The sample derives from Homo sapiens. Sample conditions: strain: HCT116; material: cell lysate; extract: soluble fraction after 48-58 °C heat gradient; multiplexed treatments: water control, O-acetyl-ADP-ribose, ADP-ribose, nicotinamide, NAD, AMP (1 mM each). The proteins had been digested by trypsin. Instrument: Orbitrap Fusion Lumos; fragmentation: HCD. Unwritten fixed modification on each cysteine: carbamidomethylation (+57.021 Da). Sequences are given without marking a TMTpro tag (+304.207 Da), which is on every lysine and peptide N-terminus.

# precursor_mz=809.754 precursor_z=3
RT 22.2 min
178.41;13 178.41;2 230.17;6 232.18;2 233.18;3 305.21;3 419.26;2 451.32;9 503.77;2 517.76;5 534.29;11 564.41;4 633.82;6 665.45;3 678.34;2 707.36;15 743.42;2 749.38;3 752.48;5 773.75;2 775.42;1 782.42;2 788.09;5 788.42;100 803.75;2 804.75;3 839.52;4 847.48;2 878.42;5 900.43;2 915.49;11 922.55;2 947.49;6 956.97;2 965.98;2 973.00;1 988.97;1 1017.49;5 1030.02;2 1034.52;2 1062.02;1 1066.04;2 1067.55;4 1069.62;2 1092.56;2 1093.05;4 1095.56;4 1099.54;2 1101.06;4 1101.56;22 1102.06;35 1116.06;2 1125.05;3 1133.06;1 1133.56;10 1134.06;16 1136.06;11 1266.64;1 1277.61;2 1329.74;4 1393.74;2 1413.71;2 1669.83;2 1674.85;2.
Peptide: NDGSAERPYFM[Oxidation]SSTLK
Confidence: 0.99
Mods: oxidation on M11
Formula: C93[13C]14H169N23[15N]4O34S
Calculated monoisotopic mass: 2426.2397 Da
Bonds covered: 11 of 15
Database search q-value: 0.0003
From protein: Choline transporter-like protein 2 (SLC44A2, Q8IWA5)
Organism: Homo sapiens
Neutral mass: 2426.240 Da
Order not fixed by the main ion series: G3-S4, P8-M11
Assignments: 788.42 parent-CH4SO+++ | 534.29 b2 | 915.49 y14-CH4SO++ | 451.32 y1 | 947.49 y14++ | 517.76 b7++ | 1017.49 b7-NH3 | 752.48 y4 | 878.42 b6 | 1329.74 y9-CH4SO | 564.41 y2 | 839.52 y5 | 665.45 y3 | 305.21 cleaved tag | 749.38 b5 | 922.55 y6-CH4SO | 419.26 b1 | 803.75 parent-H2O+++ | 1034.52 b7 | 1393.74 y9 | 1069.62 y7-CH4SO | 743.42 y10-CH4SO++ | 1277.61 b9-NH3 | 678.34 b4 | 988.97 b15++ | 775.42 y10++